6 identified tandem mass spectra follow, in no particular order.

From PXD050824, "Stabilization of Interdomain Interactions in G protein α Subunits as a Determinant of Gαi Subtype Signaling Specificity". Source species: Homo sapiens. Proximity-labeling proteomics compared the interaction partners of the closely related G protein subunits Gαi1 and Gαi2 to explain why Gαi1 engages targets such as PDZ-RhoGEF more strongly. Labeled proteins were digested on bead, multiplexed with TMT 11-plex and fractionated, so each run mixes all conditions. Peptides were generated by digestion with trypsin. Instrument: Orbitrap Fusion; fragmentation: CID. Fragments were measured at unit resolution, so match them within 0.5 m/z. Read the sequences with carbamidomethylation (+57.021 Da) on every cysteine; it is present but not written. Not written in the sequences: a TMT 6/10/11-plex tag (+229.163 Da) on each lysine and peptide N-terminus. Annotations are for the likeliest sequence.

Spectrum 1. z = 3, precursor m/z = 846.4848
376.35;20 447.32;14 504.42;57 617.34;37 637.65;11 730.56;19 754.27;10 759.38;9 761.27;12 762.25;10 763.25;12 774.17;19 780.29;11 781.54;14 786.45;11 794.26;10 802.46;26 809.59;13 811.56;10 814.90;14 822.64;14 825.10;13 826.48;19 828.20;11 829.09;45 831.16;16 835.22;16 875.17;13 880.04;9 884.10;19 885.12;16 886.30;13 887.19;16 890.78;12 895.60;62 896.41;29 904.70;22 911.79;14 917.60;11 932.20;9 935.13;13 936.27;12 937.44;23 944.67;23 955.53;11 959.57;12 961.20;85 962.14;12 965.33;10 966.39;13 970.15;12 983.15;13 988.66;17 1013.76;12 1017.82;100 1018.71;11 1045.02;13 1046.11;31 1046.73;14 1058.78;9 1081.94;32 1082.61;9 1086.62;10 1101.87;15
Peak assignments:
| m/z | ion |
|---|---|
| 376.35 | y1 |
| 447.32 | y2 |
| 504.42 | y3 |
| 617.34 | y4 |
| 730.56 | y5 |
| 811.56 | b13++ or y6-H2O |
| 826.48 | y14++ |
| 895.60 | b15-H2O++ |
| 904.70 | b15++ |
| 955.53 | b7-H2O or y8-H2O |
| 961.20 | b16++ |
| 1017.82 | b17++ |
| 1046.11 | b18++ |
| 1081.94 | b19++ |
| 1086.62 | b8 |
Putative IDs: {"QACILASIFETTGSVLLGAK": "90%"}
Monoisotopic mass: 2536.4340 Da
Explained intensity: 43%
Protein match: Sodium-dependent phosphate transporter 2 (SLC20A2, Q08357)
Measured neutral mass: 2536.433 Da

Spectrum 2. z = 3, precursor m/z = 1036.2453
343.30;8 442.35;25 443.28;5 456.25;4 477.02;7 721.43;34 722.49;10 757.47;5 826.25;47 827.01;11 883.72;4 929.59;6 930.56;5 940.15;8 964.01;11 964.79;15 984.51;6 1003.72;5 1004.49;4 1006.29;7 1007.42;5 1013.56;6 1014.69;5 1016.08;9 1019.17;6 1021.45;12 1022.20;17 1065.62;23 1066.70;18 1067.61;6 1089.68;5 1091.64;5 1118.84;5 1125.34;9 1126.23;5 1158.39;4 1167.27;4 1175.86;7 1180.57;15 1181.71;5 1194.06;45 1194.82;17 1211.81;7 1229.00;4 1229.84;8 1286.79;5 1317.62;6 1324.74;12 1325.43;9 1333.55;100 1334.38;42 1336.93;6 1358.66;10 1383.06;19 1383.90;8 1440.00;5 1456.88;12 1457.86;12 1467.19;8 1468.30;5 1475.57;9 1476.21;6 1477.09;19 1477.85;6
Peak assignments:
| m/z | ion |
|---|---|
| 343.30 | b1 |
| 442.35 | b2 |
| 443.28 | b2 iso1 |
| 721.43 | y6 |
| 722.49 | y6 iso1 |
| 757.47 | b5 |
| 826.25 | y12++ |
| 929.59 | b7 |
| 940.15 | y14++ |
| 964.01 | b14++ |
| 1021.45 | b15++ |
| 1065.62 | y9 |
| 1066.70 | y9 iso1 |
| 1089.68 | y17++ |
| 1125.34 | y18++ |
| 1175.86 | y19++ |
| 1180.57 | y10 |
| 1181.71 | y10 iso1 |
| 1194.06 | b18++ |
| 1333.55 | y22++ |
| 1336.93 | b21++ |
| 1383.06 | y23++ |
| 1456.88 | b12 |
| 1457.86 | b12 iso1 |
Putative IDs: {"LVPFATAVAELDLKDTQDANTIFR": "99%"}
Monoisotopic mass: 3105.7116 Da
Explained intensity: 57%
Protein match: Ras GTPase-activating protein 2 (RASA2, Q15283)
Measured neutral mass: 3105.714 Da

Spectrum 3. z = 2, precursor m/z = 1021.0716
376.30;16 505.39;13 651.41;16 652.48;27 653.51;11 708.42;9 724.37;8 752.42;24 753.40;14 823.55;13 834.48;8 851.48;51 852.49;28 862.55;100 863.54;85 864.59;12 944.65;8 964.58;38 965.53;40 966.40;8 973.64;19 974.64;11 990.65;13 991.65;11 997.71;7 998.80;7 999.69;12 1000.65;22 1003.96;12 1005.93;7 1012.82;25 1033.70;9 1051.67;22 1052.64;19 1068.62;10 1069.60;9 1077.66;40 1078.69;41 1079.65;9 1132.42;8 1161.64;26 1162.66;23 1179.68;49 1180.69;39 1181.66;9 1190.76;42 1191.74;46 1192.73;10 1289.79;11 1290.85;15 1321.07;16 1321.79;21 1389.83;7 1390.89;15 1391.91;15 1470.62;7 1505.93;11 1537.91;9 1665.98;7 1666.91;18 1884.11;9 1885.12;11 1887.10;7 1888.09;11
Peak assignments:
| m/z | ion |
|---|---|
| 376.30 | y1 |
| 505.39 | y2 |
| 651.41 | b4 |
| 652.48 | y3 |
| 653.51 | y3 iso1 |
| 724.37 | a5 |
| 752.42 | b5 |
| 753.40 | b5 iso1 |
| 823.55 | a6 |
| 834.48 | b6-NH3 |
| 851.48 | b6 |
| 852.49 | b6 iso1 |
| 862.55 | y5 |
| 964.58 | b7 |
| 973.64 | y6-NH3 |
| 974.64 | y6-NH3 iso1 |
| 990.65 | y6 |
| 1051.67 | b8 |
| 1077.66 | y7 |
| 1161.64 | b9-H2O |
| 1179.68 | b9 |
| 1180.69 | b9 iso1 |
| 1190.76 | y8 |
| 1289.79 | y9 |
| 1389.83 | b11 |
| 1390.89 | y10 |
| 1391.91 | y10 iso1 |
| 1665.98 | b13 |
Putative IDs: {"GSYNTVLSQPLFEK": "99%"}
Monoisotopic mass: 2040.1297 Da
Explained intensity: 53%
Protein match: Protein FAM171A1 (FAM171A1, Q5VUB5)
Measured neutral mass: 2040.129 Da

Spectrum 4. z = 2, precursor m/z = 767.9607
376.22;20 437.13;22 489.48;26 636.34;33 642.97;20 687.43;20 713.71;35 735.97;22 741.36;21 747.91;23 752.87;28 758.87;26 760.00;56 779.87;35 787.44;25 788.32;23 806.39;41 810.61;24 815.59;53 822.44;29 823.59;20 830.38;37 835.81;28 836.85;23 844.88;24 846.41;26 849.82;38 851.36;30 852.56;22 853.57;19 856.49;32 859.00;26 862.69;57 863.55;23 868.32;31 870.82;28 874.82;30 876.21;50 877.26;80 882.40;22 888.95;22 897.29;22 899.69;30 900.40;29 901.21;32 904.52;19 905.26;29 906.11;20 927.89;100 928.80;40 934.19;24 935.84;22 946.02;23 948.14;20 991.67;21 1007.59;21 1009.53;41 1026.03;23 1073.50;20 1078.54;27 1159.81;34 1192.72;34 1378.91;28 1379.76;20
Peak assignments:
| m/z | ion |
|---|---|
| 376.22 | y1 |
| 489.48 | y2 |
| 636.34 | y3 |
| 713.71 | b5 |
| 758.87 | precursor-H2O++ |
| 822.44 | y4 |
| 899.69 | b6 |
| 1007.59 | y6 |
| 1078.54 | y7 |
| 1159.81 | b8 |
| 1192.72 | y8 |
Putative IDs: {"LNAGQWFLK": "90%"}
Monoisotopic mass: 1533.9073 Da
Explained intensity: 16%
Protein match: Glycerophosphodiester phosphodiesterase domain-containing protein 5 (GDPD5, Q8WTR4)
Measured neutral mass: 1533.907 Da

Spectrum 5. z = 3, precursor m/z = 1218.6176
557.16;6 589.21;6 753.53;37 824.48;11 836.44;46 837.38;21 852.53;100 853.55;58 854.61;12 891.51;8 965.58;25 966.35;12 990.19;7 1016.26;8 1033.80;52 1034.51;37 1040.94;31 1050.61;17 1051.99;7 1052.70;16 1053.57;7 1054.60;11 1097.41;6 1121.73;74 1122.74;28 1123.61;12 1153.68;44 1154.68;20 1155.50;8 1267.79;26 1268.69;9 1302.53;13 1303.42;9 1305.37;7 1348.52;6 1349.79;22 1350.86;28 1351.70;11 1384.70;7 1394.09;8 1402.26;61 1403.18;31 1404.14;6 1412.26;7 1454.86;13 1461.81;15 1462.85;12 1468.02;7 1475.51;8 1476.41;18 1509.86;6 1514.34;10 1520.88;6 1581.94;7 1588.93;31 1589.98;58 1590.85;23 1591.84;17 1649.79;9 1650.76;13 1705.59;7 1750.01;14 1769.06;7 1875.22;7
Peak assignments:
| m/z | ion |
|---|---|
| 753.53 | b5 |
| 836.44 | y7 |
| 837.38 | y7 iso1 |
| 852.53 | b6 |
| 853.55 | b6 iso1 |
| 965.58 | y8 |
| 1033.80 | y19++ |
| 1050.61 | b8 |
| 1052.70 | y9 |
| 1053.57 | y9 iso1 |
| 1121.73 | b9 |
| 1122.74 | b9 iso1 |
| 1153.68 | y10 |
| 1154.68 | y10 iso1 |
| 1302.53 | y24++ |
| 1349.79 | y12 |
| 1588.93 | b13 |
Putative IDs: {"TPEPVVPTAPELQPSTSTDQPVTSEPTYQATR": "90%"}
Monoisotopic mass: 3652.8311 Da
Explained intensity: 48%
Protein match: Mediator of DNA damage checkpoint protein 1 (MDC1, Q14676)
Measured neutral mass: 3652.831 Da

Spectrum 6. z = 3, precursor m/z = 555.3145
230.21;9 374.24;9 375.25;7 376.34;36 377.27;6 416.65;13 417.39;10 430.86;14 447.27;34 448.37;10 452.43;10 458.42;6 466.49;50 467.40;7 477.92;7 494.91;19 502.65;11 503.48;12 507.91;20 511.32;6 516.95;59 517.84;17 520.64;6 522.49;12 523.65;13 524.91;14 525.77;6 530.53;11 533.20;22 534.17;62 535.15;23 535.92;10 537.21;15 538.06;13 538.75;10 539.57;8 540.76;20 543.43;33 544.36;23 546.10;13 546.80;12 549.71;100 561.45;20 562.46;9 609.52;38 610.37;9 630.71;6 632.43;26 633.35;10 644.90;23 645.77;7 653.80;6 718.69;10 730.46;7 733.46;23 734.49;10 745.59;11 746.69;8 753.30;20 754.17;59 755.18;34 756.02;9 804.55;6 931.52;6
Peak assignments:
| m/z | ion |
|---|---|
| 374.24 | b4++ |
| 376.34 | y1 |
| 377.27 | y1 iso1 |
| 430.86 | b5++ |
| 447.27 | y2 |
| 448.37 | y2 iso1 |
| 466.49 | b6++ |
| 507.91 | b7-H2O++ |
| 516.95 | b7++ |
| 543.43 | y3-H2O or b8-H2O++ |
| 549.71 | precursor-H2O+++ |
| 561.45 | y3 |
| 562.46 | y3 iso1 |
| 609.52 | b9++ |
| 632.43 | y4 |
| 633.35 | y4 iso1 |
| 644.90 | b10++ |
| 730.46 | b4-NH3 |
| 733.46 | y5 |
| 734.49 | y5 iso1 |
| 804.55 | y6 |
| 931.52 | b6 |
Putative IDs: {"RNSCLATANAK": "99%"}
Monoisotopic mass: 1662.9241 Da
Explained intensity: 48%
Protein match: Zinc finger protein 318 (ZNF318, Q5VUA4)
Measured neutral mass: 1662.922 Da